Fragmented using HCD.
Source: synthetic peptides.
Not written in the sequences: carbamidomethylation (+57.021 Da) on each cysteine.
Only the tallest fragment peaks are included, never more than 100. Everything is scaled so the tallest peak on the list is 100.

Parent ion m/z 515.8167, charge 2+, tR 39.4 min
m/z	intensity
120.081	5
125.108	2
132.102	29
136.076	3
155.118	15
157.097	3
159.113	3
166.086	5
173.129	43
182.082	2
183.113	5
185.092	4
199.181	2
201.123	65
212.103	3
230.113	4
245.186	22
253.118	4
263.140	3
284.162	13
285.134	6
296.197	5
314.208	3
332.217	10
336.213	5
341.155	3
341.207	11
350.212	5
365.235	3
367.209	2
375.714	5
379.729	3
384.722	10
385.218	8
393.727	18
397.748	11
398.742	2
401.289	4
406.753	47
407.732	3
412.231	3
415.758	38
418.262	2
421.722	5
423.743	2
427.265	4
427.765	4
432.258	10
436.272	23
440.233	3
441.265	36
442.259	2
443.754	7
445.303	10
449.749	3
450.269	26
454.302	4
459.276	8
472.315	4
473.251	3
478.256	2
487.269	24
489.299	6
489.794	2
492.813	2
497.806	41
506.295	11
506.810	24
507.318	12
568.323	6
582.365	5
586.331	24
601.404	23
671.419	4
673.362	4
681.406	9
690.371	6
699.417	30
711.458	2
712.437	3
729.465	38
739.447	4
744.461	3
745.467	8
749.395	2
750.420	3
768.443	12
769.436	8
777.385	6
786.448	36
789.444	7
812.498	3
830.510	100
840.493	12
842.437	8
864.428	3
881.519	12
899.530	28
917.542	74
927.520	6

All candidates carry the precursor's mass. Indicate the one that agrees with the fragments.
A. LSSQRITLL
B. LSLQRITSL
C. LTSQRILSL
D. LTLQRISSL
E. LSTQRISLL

The answer is LSTQRISLL, option E. The matched b and y ions number 11 for A, 13 for B, 15 for C, 7 for D and 19 for E.

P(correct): 99%
Annotation: 132.102 = y1, 173.129 = a2, 183.113 = b2-H2O, 201.123 = b2, 212.103 = int TQ-H2O, 230.113 = int TQ, 245.186 = y2, 284.162 = b3-H2O, 314.208 = y3-H2O, 332.217 = y3, 341.207 = b6-H2O++, 350.212 = b6++, 365.235 = y6++, 384.722 = b7-H2O++, 385.218 = b7-NH3++, 393.727 = b7++, 406.753 = y7-H2O++, 415.758 = y7++, 441.265 = b8-H2O++, 445.303 = y4, 450.269 = b8++, 459.276 = y8++, 506.810 = p-H2O++, 568.323 = b5-H2O, 586.331 = b5, 601.404 = y5, 671.419 = a6, 681.406 = b6-H2O, 699.417 = b6, 711.458 = y6-H2O, 712.437 = y6-NH3, 729.465 = y6, 768.443 = b7-H2O, 786.448 = b7, 812.498 = y7-H2O, 830.510 = y7, 881.519 = b8-H2O, 899.530 = b8, 917.542 = y8